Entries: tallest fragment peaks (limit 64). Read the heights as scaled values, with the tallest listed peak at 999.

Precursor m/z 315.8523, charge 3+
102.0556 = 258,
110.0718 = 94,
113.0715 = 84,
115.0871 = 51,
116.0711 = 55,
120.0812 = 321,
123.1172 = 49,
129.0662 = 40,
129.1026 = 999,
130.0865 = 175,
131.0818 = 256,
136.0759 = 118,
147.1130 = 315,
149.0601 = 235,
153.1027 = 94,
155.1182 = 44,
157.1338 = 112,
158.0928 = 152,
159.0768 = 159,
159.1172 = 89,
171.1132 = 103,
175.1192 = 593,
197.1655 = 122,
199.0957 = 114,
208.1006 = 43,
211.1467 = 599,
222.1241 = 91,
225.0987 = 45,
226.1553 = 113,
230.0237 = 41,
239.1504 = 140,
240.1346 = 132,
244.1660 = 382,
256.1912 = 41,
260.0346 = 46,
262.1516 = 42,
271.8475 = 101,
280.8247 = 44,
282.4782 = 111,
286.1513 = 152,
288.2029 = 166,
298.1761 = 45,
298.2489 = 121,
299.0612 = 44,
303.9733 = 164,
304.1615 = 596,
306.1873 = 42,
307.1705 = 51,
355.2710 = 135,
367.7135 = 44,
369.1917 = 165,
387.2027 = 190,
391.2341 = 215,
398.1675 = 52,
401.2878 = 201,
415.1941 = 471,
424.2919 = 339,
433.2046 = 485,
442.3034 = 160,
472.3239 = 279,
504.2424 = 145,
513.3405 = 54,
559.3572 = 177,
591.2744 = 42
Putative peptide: KLLSAEER
Estimated confidence: 0.99
Other candidates: none
Modifications: none
Chemical formula: C40H72N12O14
Monoisotopic mass: 944.5291 Da
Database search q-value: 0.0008
Precursor neutral mass: 944.535 Da
Peak annotations: 102.0556 immonium E | 158.0928 y1-NH3 | 175.1192 y1 | 208.1006 y3-H2O^2 | 286.1513 y2-H2O | 304.1615 y2 | 355.2710 b3 | 415.1941 y3-H2O | 424.2919 b4-H2O | 433.2046 y3 | 442.3034 b4 | 504.2424 y4 | 513.3405 b5 | 591.2744 y5

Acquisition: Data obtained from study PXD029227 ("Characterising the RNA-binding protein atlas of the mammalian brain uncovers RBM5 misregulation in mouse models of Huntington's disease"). The origin of the sample is Mus musculus. Sample details: material: brain hemisphere dissociated cells; genotype: wild type (R6/2 littermate); treatment: UV cross-linked (254 nm); extract: oligo(dT) pull-down of RNA-bound peptides; method: Q Exactive HF, C18 nanoLC, DDA. Peptides were produced with trypsin as the protease. Fragment ions were generated by HCD.